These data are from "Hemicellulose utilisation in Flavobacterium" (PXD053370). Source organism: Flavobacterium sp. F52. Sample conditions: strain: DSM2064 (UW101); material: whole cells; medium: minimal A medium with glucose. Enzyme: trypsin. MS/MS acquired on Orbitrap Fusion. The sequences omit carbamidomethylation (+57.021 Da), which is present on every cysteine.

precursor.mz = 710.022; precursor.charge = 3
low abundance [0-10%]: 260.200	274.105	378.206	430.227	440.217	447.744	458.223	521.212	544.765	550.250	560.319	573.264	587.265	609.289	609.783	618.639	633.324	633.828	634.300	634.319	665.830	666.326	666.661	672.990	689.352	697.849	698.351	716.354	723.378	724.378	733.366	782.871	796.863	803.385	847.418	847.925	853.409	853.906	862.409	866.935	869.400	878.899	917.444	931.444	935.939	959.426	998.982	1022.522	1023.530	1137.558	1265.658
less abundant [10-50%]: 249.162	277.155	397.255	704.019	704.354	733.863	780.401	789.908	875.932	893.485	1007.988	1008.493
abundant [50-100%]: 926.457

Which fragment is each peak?
y2 +IK (260.20), y3 +H (397.26), y4 +Y (560.32), y5 +Y (723.38), y6 +G (780.40), y7 +L (893.49), y8 +E (1022.52), y9 +D (1137.56), y10 +K (1265.66), y10^2+ (633.32), y11^2+ +E (697.85), y12^2+ +A (733.37), y13^2+ +L (789.91), y14^2+ +D (847.42), y15^2+ +G (875.93), y16^2+ +T (926.46), y17^2+ +Y (1007.99), b2 +LY (277.16), b3 +T (378.21), b5 +GD (550.25), y15-18^2+ (866.94), y16-18^2+ (917.44), y17-18^2+ (998.98), b7-18 (716.35), b10-18^2+ (544.77), b11-18^2+ (609.29), b11-17^2+ (609.78), b12-18^2+ (665.83), b12-17^2+ (666.33), a2 (249.16), prec-18^3+ (704.02), prec-17^3+ (704.35), internal GYYH (521.21), y11^2+ 13C (698.35), y12^2+ 13C (733.86), y14^2+ 13C (847.93), y17^2+ 13C (1008.49), y8 13C (1023.53)

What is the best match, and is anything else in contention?
LYTGDLAEKDELGYYHIK
Probability correct: 99%

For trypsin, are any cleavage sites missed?
The number of missed sites is 1: after K9.

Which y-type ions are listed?
y2, y3, y4, y5, y6, y7, y8, y9, y10, y11, y12, y13, y14, y15, y16 and y17.

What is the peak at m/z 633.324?
For m/z 633.324, the assignment is y10^2+: the last 10 residues (KDELGYYHIK), charge 2+.

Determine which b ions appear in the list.
b2, b3 and b5.